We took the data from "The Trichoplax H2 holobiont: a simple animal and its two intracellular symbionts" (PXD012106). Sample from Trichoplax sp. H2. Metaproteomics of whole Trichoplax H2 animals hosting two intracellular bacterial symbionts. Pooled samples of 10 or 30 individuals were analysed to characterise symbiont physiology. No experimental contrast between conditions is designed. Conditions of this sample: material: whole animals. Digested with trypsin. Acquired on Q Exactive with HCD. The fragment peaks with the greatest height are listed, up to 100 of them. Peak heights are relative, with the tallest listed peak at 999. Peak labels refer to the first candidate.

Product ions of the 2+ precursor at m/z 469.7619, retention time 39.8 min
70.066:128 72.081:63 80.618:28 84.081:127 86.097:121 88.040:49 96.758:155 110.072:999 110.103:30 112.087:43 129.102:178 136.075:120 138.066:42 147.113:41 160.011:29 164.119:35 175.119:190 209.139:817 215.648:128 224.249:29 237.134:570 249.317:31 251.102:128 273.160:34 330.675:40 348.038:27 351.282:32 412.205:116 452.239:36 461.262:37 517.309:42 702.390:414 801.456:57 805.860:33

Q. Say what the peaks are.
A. y1 175.119 | y5 517.309 | y7 702.390 | y8 801.456 | b2 237.134 | a2 209.139 | imm. V 72.081 | imm. L/I 86.097 | imm. H 110.072 | imm. R-NH3 112.087

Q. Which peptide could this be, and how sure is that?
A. HVGQSIAAR, probability 0.99

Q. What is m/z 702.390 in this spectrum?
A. Identity of m/z 702.390: y7 - the last 7 residues (GQSIAAR), charge 1+.

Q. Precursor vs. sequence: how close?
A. theoretical_mz=469.7620; error=-0.1 ppm.